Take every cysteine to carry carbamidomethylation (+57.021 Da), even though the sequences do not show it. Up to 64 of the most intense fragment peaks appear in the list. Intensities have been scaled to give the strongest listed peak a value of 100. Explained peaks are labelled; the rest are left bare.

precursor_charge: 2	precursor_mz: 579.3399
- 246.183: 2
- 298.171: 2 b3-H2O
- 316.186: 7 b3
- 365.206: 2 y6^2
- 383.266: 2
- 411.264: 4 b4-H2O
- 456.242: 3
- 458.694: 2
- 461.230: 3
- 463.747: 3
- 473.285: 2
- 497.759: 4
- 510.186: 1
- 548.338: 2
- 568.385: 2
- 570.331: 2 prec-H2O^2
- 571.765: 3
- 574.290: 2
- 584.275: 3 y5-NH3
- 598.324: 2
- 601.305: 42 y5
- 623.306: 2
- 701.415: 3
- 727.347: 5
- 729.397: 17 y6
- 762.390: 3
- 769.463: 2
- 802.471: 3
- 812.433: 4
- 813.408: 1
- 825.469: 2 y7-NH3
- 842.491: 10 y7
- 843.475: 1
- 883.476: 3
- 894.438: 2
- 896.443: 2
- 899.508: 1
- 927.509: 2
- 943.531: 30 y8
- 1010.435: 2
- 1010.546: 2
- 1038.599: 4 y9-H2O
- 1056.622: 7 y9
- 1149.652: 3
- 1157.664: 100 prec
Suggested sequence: TLTIKPNTNR - 99%
Elemental formula: C49H88N16O16; Theoretical neutral mass: 1156.6564 Da; Mass error: +7.6 ppm; Explained intensity: 76%; Bond coverage: 5 of 9; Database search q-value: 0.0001; Species: Flavobacterium johnsoniae; Order not shown by the fragments: P6-R10

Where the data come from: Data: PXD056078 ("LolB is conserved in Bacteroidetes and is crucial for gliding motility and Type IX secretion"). Sample organism: Flavobacterium johnsoniae. Protein digestion was performed with trypsin. Source instrument: timsTOF Pro.